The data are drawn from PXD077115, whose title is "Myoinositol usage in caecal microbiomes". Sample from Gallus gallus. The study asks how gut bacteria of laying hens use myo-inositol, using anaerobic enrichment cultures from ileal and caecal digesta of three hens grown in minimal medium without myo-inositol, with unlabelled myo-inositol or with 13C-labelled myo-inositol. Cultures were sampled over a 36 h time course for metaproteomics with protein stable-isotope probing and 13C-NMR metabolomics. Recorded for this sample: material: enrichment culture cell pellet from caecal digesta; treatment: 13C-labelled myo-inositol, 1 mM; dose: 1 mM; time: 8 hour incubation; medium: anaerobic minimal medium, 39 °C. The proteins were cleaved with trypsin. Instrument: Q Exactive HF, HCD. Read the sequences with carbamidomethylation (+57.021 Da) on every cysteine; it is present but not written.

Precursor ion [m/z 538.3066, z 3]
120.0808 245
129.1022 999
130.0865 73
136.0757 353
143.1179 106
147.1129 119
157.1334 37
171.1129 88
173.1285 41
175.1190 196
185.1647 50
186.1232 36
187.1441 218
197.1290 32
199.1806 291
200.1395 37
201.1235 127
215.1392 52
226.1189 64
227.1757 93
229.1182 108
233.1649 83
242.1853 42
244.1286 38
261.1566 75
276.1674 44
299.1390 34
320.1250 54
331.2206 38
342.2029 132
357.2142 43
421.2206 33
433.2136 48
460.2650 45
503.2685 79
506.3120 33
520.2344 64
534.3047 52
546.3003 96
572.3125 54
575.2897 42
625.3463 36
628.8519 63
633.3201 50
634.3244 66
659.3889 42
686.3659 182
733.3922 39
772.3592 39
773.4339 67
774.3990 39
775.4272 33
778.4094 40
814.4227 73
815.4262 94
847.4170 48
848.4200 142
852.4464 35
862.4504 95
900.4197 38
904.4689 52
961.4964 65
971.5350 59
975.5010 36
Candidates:
#1 LKDILLQVDDERR, 90%
Chemical formula: C69H121N21O23 | Theoretical neutral mass: 1611.8944 Da | Mass error: +2.2 ppm | Cleavages seen: 7 of 12 | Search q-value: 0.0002 | Protein match: Myosin-9 (MYH9, P14105) | Location: 1844-1856 | Order not shown by the fragments: L1-K2, L5-D9
Assigned peaks: 175.12 [y1] | 242.19 [b2] | 331.22 [y2] | 357.21 [b3] | 460.27 [y3] | 572.31 [y9++] | 575.29 [y4] | 628.85 [y10++] | 686.37 [y11++] | 772.36 [y6-NH3] | 900.42 [y7-NH3]